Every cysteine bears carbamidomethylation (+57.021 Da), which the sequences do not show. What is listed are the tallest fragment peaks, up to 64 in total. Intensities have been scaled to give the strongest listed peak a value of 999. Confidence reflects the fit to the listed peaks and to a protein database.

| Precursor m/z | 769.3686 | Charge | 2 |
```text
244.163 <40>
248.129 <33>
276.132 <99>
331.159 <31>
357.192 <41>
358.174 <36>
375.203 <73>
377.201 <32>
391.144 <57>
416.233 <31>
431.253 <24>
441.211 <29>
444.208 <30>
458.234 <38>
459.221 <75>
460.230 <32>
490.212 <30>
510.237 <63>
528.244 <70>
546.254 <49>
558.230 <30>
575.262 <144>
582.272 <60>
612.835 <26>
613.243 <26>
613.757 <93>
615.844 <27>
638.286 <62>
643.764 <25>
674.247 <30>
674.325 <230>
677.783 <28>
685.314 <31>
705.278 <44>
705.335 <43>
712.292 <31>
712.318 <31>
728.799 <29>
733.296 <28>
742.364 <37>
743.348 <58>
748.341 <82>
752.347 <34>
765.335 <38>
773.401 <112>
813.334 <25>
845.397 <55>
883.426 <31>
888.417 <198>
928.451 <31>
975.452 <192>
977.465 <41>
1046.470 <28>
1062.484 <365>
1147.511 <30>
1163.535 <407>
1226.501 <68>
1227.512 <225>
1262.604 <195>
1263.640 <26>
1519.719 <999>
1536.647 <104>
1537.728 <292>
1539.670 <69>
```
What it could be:
1. QFVTSSDVVCGNPK, 99%
Modifications: only the fixed ones
Theoretical neutral mass: 1536.7242 Da
Share of listed intensity explained: 50%
Backbone bonds with an ion: 10 of 13
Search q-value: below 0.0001
Protein match: Plastin-3 (LOC106604087, A0ABM3ERR7)
Location: 344-357
Fragment annotation:
244.163	y2 +PK
575.262	y5 +CGN
674.325	y6 +V
773.401	y7 +V
888.417	y8 +D
975.452	y9 +S
1062.484	y10 +S
1163.535	y11 +T
582.272	y11²⁺
1262.604	y12 +V
705.335	y13²⁺ +F
276.132	b2 +QF
375.203	b3 +V
765.335	b7
558.230	y5-NH3
357.192	b3-H2O
358.174	b3-NH3
458.234	b4-H2O
459.221	b4-NH3
546.254	b5-NH3
1537.728	p
391.144	internal-TSSD

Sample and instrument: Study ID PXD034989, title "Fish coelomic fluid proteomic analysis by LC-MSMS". Cleaved with trypsin. Instrument = timsTOF Pro.